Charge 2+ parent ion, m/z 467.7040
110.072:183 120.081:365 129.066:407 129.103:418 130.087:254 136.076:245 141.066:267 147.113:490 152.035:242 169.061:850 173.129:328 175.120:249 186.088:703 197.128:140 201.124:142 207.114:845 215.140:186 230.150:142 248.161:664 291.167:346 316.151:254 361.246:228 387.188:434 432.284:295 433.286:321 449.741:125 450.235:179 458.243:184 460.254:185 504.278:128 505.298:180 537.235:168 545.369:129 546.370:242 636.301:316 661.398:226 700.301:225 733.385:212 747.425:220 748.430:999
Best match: SFYGM[+15.9949]ADK
Chance of being right: 90%
Modifications: oxidation on M5 | Molecular formula: C41H59N9O14S | Monoisotopic mass: 933.3902 Da | Share of listed intensity explained: 28% | Cleavages seen: 3 of 7 | From protein: Alpha-1,6-mannosyl-glycoprotein 2-beta-N-acetylglucosaminyltransferase (MGAT2, Q10469) | Neutral mass: 933.393 Da | Residues whose order the peaks leave open: S1-F2, G4-D7
Matched peaks:
y(1): 147.113
y(5): 537.235
y(6): 700.301
y(1)-18: 129.103
y(1)-17: 130.087
y(3)-17: 316.151
y(6)-64: 636.301
a(2): 207.114
imm. F: 120.081
imm. Y: 136.076

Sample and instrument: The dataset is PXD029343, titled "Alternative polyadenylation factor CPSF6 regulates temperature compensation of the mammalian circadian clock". Sample species: Homo sapiens. Recorded for this sample: strain: U-2 OS; material: cells. The enzyme used for digestion was trypsin. These are HCD spectra acquired on Q Exactive HF.